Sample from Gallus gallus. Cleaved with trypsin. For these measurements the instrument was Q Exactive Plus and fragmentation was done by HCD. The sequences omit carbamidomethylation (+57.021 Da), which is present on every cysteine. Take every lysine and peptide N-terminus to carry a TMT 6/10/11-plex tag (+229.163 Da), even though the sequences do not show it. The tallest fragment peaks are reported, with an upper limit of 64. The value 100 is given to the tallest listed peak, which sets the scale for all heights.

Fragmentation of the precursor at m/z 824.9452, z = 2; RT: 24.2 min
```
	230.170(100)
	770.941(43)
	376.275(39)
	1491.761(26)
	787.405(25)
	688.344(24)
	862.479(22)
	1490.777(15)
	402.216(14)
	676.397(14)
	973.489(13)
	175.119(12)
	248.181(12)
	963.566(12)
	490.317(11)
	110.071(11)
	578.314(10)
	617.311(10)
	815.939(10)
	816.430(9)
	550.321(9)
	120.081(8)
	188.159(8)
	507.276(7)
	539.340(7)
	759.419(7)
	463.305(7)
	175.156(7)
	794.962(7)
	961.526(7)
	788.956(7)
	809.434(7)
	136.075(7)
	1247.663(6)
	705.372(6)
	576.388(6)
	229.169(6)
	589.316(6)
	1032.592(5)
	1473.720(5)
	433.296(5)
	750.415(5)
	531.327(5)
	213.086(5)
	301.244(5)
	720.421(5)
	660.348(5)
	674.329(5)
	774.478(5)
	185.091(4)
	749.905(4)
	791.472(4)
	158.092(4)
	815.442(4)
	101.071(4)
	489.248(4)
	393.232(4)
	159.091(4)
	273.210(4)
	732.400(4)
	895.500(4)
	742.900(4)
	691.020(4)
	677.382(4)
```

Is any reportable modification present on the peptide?
No modifications to list.

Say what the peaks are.
376.275  y1
490.317  y2
676.397  y3
862.479  y4
1032.592  y6
1247.663  y8
402.216  b2
489.248  b3
617.311  b4
688.344  b5
787.405  b6
973.489  b7
589.316  a4
660.348  a5
759.419  a6
815.939  p-H2O++
816.430  p-NH3++
101.071  Q immonium
159.091  W immonium
230.170  whole tag

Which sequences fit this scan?
GDSQAVWWNK (near certain)

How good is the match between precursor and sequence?
The error is -1.0 ppm relative to the theoretical m/z of 824.9460.

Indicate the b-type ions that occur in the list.
b2, b3, b4, b5, b6 and b7.

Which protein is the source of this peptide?
HPS3 biosis of lysosomal organelles complex 2 subunit 1 (HPS3, A0A8V0X460), residues 932 to 941.